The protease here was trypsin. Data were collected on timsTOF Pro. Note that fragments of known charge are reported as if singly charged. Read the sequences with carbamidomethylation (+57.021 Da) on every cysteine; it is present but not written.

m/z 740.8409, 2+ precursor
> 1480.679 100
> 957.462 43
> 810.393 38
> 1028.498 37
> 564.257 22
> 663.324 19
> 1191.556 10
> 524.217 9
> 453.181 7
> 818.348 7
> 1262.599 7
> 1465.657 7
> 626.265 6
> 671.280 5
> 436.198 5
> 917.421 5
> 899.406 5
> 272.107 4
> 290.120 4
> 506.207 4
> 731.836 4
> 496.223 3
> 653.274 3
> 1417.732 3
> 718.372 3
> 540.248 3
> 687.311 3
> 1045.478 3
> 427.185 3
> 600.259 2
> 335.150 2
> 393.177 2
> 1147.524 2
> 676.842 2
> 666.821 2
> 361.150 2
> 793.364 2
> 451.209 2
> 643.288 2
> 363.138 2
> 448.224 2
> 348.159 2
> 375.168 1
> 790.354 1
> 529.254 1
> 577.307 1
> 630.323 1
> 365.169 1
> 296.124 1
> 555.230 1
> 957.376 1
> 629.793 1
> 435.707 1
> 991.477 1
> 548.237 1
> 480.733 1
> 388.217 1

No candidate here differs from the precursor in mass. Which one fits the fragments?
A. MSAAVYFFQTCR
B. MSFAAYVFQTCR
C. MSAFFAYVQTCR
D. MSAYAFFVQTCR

Selected: D, MSAYAFFVQTCR. Compare the matched b and y ions: 9 for A, 8 for B, 10 for C and 16 for D.

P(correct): 99%
Matched peaks:
| m/z | ion |
|---|---|
| 1480.679 | prec+ |
| 957.462 | y7+ |
| 810.393 | y6+ |
| 1028.498 | y8+ |
| 564.257 | y4+ |
| 663.324 | y5+ |
| 1191.556 | y9+ |
| 524.217 | b5+ |
| 453.181 | b4+ |
| 818.348 | b7+ |
| 1262.599 | y10+ |
| 671.280 | b6+ |
| 436.198 | y3+ |
| 917.421 | b8+ |
| 899.406 | b8-H2O+ |
| 272.107 | b3-H2O+ |
| 290.120 | b3+ |
| 506.207 | b5-H2O+ |
| 731.836 | prec-H2O++ |
| 496.223 | a5+ |
| 653.274 | b6-H2O+ |
| 1045.478 | b9+ |
| 335.150 | y2+ |
| 393.177 | int SAYA |
| 793.364 | y6-NH3+ |
| 643.288 | a6+ |
| 790.354 | a7+ |